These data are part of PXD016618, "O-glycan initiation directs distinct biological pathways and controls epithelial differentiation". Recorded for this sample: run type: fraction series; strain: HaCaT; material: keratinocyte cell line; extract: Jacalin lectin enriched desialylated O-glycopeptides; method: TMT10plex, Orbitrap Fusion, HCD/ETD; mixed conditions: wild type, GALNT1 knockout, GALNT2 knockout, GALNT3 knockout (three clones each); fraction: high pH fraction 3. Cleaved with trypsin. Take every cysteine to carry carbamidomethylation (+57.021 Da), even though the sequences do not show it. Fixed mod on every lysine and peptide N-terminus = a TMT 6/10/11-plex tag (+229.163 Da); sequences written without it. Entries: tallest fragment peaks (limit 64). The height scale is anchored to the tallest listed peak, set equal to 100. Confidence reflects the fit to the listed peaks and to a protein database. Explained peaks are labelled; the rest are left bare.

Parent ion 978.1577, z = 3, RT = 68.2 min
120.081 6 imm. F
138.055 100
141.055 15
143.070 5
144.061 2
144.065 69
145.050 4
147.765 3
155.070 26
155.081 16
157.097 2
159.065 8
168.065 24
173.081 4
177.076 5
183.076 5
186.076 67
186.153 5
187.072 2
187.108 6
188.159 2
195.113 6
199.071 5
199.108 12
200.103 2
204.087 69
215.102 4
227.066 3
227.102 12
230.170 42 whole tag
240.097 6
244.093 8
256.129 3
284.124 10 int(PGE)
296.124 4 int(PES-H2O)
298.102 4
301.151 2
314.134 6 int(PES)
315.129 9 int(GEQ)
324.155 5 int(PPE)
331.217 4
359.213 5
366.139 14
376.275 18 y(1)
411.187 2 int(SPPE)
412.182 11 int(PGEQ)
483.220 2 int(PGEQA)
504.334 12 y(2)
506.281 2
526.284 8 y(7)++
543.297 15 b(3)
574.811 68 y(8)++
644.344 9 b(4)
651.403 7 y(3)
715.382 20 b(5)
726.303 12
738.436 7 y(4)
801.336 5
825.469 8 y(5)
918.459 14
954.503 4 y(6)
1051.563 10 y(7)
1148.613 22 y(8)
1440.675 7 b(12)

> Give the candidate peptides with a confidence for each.
PTDTAPGEQAQDVASSPPESSFQK (prob. 0.99)